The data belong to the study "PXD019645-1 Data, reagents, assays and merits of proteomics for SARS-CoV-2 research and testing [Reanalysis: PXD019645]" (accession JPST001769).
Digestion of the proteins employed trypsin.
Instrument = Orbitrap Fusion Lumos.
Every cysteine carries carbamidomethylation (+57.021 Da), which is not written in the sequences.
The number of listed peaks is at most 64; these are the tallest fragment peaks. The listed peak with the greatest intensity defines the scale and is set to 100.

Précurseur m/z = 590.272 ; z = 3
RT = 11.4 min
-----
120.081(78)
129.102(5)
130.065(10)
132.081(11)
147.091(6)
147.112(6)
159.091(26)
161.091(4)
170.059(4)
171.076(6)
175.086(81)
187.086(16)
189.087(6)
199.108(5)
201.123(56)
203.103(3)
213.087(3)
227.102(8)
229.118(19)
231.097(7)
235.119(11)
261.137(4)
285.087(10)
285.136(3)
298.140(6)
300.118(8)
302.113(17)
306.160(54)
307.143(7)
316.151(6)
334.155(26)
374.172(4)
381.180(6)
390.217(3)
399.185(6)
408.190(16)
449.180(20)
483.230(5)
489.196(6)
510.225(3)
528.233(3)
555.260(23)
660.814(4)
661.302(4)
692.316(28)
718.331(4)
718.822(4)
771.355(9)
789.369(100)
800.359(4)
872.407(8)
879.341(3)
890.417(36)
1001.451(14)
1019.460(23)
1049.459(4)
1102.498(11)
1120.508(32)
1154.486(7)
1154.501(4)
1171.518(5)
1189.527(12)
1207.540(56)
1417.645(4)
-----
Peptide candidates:
- FWDLSTETPHFTCK, 99%
Elemental formula: C81H113N19O24S | Theoretical neutral mass: 1767.7927 Da | Share of listed intensity explained: 77% | Stretches of unproven order: F1-W2
Annotated peaks: 147.112 (y1), 307.143 (y2), 408.190 (y3), 555.260 (y4), 692.316 (y5), 789.369 (y6), 890.417 (y7), 1019.460 (y8), 1120.508 (y9), 1207.540 (y10), 660.814 (y11 2+), 718.331 (y12 2+), 334.155 (b2), 449.180 (b3), 129.102 (y1-H2O), 771.355 (y6-H2O), 872.407 (y7-H2O), 1001.451 (y8-H2O), 1102.498 (y9-H2O), 1189.527 (y10-H2O), 1417.645 (y12-H2O), 306.160 (a2), 161.091 (int(ST-CO)), 171.076 (int(ST-H2O)), 189.087 (int(ST)), 199.108 (int(TP)), 201.123 (int(LS)), 203.103 (int(TE-CO)), 213.087 (int(TE-H2O)), 229.118 (int(DL)), 231.097 (int(TE)), 235.119 (int(PH)), 285.136 (int(HF)), 298.140 (int(DLS-H2O)), 302.113 (int(WD)), 316.151 (int(DLS)), 120.081 (immonium F), 159.091 (immonium W)